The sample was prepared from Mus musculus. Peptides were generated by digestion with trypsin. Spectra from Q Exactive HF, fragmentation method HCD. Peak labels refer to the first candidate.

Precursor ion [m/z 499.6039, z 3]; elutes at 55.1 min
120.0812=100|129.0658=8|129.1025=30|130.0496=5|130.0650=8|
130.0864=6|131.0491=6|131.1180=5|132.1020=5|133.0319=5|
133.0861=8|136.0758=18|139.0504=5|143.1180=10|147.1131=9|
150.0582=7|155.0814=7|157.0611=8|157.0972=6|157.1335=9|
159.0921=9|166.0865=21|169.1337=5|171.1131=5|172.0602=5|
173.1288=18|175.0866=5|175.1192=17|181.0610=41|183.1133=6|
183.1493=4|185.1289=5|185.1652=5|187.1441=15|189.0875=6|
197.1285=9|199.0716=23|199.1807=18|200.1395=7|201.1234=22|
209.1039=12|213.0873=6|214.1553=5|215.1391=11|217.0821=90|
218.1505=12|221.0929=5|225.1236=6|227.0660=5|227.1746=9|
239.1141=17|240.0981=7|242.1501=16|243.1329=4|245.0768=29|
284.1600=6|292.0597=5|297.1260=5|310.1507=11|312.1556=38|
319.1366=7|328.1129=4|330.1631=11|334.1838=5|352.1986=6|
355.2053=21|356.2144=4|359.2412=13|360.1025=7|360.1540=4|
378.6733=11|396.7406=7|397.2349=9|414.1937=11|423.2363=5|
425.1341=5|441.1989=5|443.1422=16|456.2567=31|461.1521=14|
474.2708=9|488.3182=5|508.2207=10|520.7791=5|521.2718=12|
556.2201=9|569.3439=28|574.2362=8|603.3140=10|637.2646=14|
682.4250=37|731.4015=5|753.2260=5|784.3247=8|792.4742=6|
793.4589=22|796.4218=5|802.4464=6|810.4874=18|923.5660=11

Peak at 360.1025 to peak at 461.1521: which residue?
Difference 101.0496, in line with threonine (T) (residue mass 101.0477).

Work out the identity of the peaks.
147.11 -> y1 +K, 218.15 -> y2 +A, 355.21 -> y3 +H, 456.26 -> y4 +T, 569.34 -> y5 +L, 682.43 -> y6 +L, 810.49 -> y7 +Q, 923.57 -> y8 +I, 245.08 -> b2 +DE, 360.10 -> b3 +D, 461.15 -> b4 +T, 574.24 -> b5 +L, 129.10 -> y1-H2O, 130.09 -> y1-NH3, 200.14 -> y2-H2O, 201.12 -> y2-NH3, 792.47 -> y7-H2O, 793.46 -> y7-NH3, 396.74 -> y7-H2O²⁺, 397.23 -> y7-NH3²⁺, 227.07 -> b2-H2O, 443.14 -> b4-H2O, 556.22 -> b5-H2O, 217.08 -> a2, 310.15 -> internal THA, 352.20 -> internal LTH, 423.24 -> internal LTHA

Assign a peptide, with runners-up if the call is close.
DEDTLIQLLTHAK [0.99]

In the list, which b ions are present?
b2, b3, b4 and b5.

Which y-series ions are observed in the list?
y1, y2, y3, y4, y5, y6, y7 and y8.

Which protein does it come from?
Peptidyl-tRNA hydrolase 2, mitochondrial (Ptrh2, Q8R2Y8), residues 124 to 136.